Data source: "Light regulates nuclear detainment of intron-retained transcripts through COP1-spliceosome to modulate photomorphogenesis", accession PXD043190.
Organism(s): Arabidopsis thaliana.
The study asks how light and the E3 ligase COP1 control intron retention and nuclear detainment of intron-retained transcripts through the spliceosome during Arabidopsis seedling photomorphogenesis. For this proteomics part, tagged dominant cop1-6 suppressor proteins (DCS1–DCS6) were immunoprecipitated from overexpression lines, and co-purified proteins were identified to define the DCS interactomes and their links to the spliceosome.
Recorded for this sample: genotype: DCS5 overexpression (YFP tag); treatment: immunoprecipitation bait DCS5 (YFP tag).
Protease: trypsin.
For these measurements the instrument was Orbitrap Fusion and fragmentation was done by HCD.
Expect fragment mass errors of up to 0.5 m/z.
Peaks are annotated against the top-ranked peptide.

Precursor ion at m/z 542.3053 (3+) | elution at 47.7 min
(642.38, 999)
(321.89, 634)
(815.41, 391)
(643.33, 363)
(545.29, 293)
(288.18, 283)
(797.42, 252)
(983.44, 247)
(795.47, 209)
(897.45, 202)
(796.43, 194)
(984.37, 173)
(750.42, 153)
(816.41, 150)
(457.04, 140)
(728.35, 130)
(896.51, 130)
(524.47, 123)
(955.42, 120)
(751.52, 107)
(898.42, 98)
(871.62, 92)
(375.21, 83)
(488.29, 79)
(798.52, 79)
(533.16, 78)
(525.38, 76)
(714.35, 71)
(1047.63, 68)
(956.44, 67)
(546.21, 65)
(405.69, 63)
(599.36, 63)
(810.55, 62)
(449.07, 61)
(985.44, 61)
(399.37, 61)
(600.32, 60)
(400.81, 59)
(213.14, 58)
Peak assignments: y3 +ISR at 375.21; y4 +I at 488.29; y5 +G at 545.29; y6 +P at 642.38; y6^2+ at 321.89; y8 +PA at 810.55; y8^2+ at 405.69; y9 +S at 897.45; b5 at 599.36; b6 +E at 728.35; b7 +S at 815.41; b8^2+ +P at 457.04; b9 +A at 983.44; b7-18 at 797.42; b7-18^2+ at 399.37; y5 isotope at 546.21; y6 isotope at 643.33; b7-18 isotope at 798.52; b7 isotope at 816.41; y9 isotope at 898.42; b9 isotope at 984.37
Shortlist:
1. ESRLIESPAPGIISR - 99%
Modifications: none | Monoisotopic mass: 1623.8944 Da | Intensity explained: 69% | Bond coverage: 8 of 14 | Neutral mass: 1623.894 Da | Specificity: one end was not made by the enzyme | Stretches of unproven order: E1-I5, I13-R15